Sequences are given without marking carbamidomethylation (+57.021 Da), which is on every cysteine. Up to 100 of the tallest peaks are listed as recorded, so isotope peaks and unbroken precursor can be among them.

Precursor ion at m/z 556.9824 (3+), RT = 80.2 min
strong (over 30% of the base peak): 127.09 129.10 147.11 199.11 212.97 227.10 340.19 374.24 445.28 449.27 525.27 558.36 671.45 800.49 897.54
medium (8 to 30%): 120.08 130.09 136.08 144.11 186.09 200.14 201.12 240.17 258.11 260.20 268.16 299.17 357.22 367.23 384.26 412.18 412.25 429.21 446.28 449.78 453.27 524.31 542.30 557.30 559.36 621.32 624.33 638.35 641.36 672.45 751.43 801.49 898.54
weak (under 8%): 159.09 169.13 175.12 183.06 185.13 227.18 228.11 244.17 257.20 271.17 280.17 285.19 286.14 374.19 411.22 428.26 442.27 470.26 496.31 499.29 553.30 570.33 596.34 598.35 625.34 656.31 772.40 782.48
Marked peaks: 147.11: y1 +K; 260.20: y2 +I; 374.24: y3 +N; 445.28: y4 +A; 671.45: y6 +LL; 800.49: y7 +E; 897.54: y8 +P; 449.27: y8^2; 285.19: b2 +K[+43.0058]L; 384.26: b3 +V; 499.29: b4 +D; 570.33: b5 +A; 641.36: b6 +A; 772.40: b7 +M; 129.10: y1-H2O; 130.09: y1-NH3; 357.22: y3-NH3; 428.26: y4-NH3; 271.17: y5-NH3^2; 782.48: y7-H2O; 268.16: b2-NH3; 367.23: b3-NH3; 553.30: b5-NH3; 624.33: b6-NH3; 144.11: a1; 257.20: a2; 185.13: internal-LA; 186.09: internal-AN; 199.11: internal-PE-CO; 227.10: internal-PE; 227.18: internal-LL; 258.11: internal-DAA; 286.14: internal-VDA; 299.17: internal-LAN; 340.19: internal-PEL; 412.25: internal-LLAN; 453.27: internal-PELL; 524.31: internal-PELLA; 638.35: internal-PELLAN; 228.11: internal-PE iso1; 446.28: y4 iso1; 449.78: y8^2 iso1; 625.34: b6-NH3 iso1; 672.45: y6 iso1; 801.49: y7 iso1; 898.54: y8 iso1
First choice: K[+43.0058]LVDAAMPELLANIK
Estimated probability: 70%
Alternative assignments: [+43.0058]-KLVDAAMPELLANIK (confidence 15%)
The peaks do not settle the modification site.
Source protein: Malate dehydrogenase (DPMN_015917, A0A9D4S426); Location: 314-328; Protein's organism: Dreissena polymorpha; Observed mass: 1667.925 Da

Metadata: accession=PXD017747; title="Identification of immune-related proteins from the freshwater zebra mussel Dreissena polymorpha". The sample was taken from Dreissena polymorpha. Proteins were proteolysed with trypsin. Instrument = Q Exactive HF.